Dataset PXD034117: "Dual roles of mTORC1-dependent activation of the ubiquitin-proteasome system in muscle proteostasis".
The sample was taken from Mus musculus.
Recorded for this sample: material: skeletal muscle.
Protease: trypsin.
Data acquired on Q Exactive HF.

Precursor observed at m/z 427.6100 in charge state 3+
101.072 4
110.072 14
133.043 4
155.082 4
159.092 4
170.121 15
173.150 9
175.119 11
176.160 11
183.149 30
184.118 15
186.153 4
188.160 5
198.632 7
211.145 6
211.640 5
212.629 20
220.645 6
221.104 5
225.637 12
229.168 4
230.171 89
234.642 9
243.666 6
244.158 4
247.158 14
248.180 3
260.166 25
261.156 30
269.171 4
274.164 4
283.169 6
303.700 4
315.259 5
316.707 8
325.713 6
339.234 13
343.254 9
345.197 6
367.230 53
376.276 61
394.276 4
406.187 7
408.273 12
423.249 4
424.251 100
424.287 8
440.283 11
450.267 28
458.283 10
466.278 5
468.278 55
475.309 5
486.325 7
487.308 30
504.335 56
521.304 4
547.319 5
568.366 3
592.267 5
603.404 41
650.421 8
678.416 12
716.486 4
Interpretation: (tmt)-HTPIVQK(tmt)
Probability correct: 0.99
Calculated mass: 1279.8018 Da; Share of listed intensity explained: 59%; Cleavages seen: 6 of 6; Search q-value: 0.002; Cleavage: one end was not made by the enzyme; Residues the ladder does not order: none
Peaks accounted for:
101.072 4 imm(Q)
110.072 14 imm(H)
133.043 4 unassigned
155.082 4 unassigned
159.092 4 unassigned
170.121 15 unassigned
173.150 9 unassigned
175.119 11 unassigned
176.160 11 unassigned
183.149 30 internal-PI-CO
184.118 15 b1++
186.153 4 unassigned
188.160 5 unassigned
198.632 7 unassigned
211.145 6 internal-PI
211.640 5 unassigned
212.629 20 unassigned
220.645 6 unassigned
221.104 5 unassigned
225.637 12 b2-H2O++
229.168 4 unassigned
230.171 89 intact tag
234.642 9 b2++
243.666 6 unassigned
244.158 4 y2-NH3++
247.158 14 unassigned
248.180 3 unassigned
260.166 25 unassigned
261.156 30 unassigned
269.171 4 unassigned
274.164 4 b3-H2O++
283.169 6 b3++
303.700 4 unassigned
315.259 5 unassigned
316.707 8 unassigned
325.713 6 unassigned
339.234 13 a1
343.254 9 unassigned
345.197 6 unassigned
367.230 53 b1
376.276 61 y1
394.276 4 unassigned
406.187 7 unassigned
408.273 12 unassigned
423.249 4 unassigned
424.251 100 unassigned
424.287 8 unassigned
440.283 11 a2
450.267 28 b2-H2O
458.283 10 unassigned
466.278 5 unassigned
468.278 55 b2
475.309 5 unassigned
486.325 7 y2-H2O
487.308 30 y2-NH3
504.335 56 y2
521.304 4 unassigned
547.319 5 b3-H2O
568.366 3 unassigned
592.267 5 unassigned
603.404 41 y3
650.421 8 a4
678.416 12 b4
716.486 4 y4